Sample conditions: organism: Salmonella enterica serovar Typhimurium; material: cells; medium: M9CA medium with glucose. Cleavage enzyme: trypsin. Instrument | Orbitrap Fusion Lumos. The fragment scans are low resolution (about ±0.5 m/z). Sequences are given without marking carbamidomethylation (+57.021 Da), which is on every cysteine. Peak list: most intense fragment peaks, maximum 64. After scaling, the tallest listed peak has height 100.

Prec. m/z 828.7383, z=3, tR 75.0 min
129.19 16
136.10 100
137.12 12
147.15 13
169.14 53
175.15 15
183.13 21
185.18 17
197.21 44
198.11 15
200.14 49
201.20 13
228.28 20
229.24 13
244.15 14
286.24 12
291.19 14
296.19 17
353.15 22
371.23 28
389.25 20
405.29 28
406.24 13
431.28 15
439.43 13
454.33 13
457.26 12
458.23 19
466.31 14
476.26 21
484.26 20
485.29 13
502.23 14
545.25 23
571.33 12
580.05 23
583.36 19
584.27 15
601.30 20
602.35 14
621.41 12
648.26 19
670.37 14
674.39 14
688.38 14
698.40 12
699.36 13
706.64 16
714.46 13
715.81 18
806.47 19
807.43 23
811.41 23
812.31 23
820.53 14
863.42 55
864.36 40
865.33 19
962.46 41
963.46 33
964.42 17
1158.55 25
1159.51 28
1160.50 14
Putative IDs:
1. ETGTLVSPYGASYPVVGGTGWNSGK [confident, 99%]
Chemical formula: C111H166N28O37
Monoisotopic mass: 2483.1969 Da
Assignments: [(136.10, "imm(Y)"), (147.15, "y1"), (291.19, "y3"), (296.19, "y5 2+"), (389.25, "b4"), (405.29, "y4"), (484.26, "b5-H2O"), (502.23, "b5"), (580.05, "y12 2+"), (583.36, "b6-H2O"), (601.30, "b6"), (648.26, "y6"), (670.37, "b7-H2O"), (688.38, "b7"), (806.47, "y8"), (811.41, "b16 2+"), (863.42, "y9"), (962.46, "y10"), (1158.55, "y12")]